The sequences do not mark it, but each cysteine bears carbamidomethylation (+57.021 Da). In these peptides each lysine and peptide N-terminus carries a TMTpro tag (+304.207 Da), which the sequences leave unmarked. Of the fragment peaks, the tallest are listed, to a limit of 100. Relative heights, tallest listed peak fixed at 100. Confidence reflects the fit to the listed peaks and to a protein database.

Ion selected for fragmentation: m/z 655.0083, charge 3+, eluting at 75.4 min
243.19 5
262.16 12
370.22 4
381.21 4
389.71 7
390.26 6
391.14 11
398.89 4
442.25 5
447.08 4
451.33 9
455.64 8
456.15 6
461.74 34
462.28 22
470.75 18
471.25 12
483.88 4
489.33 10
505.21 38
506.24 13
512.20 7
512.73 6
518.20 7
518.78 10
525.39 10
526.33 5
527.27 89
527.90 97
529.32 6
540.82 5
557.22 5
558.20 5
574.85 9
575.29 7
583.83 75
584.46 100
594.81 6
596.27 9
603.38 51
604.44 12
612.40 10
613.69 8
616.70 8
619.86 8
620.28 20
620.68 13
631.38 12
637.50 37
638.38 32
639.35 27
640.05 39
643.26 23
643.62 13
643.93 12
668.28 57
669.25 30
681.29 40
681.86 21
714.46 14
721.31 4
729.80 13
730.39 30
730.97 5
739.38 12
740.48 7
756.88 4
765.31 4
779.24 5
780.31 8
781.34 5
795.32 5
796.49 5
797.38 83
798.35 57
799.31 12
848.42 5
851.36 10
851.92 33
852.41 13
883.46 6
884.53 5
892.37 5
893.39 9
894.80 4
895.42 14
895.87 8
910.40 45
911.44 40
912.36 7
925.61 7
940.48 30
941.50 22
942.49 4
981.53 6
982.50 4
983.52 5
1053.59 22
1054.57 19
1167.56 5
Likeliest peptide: GYLTGSGLLEYNESR [firm]
PTMs: only the fixed ones; Precursor mass error: +0.6 ppm; Explained intensity: 50%; Bond coverage: 12 of 14; Protein: Phosphoribosylaminoimidazole-succinocarboxamide synthase (purC, A0A291QAU1); Residues: 114-128; Observed mass: 1962.003 Da
Matched peaks: 262.16 is y2; 391.14 is y3; 455.64 is y7^2+; 461.74 is b7-18^2+; 470.75 is b7^2+; 505.21 is y4; 506.24 is y4 isotope; 512.20 is y8^2+; 525.39 is b2; 527.27 is b8^2+; 540.82 is y9^2+; 574.85 is b9-18^2+; 583.83 is b9^2+; 584.46 is y10^2+; 620.28 is b3-18; 668.28 is y5; 669.25 is y5 isotope; 730.39 is b11^2+; 739.38 is b4; 740.48 is b4 isotope; 780.31 is y6-17; 781.34 is y6-17 isotope; 796.49 is b5; 797.38 is y6; 851.92 is b13^2+; 883.46 is b6; 884.53 is b6 isotope; 892.37 is y7-18; 893.39 is y7-17; 895.42 is b14^2+; 910.40 is y7; 940.48 is b7; 941.50 is b7 isotope; 1053.59 is b8; 1167.56 is y10

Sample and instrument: Sample source (organism): Streptomyces formicae. Experimental condition: material: whole-cell biomass; medium: SFM agar; time: 5 days growth. Protease for the digest: trypsin. MS/MS on Orbitrap Eclipse, fragmentation by CID. MS2 resolution: low (0.5 m/z tolerance).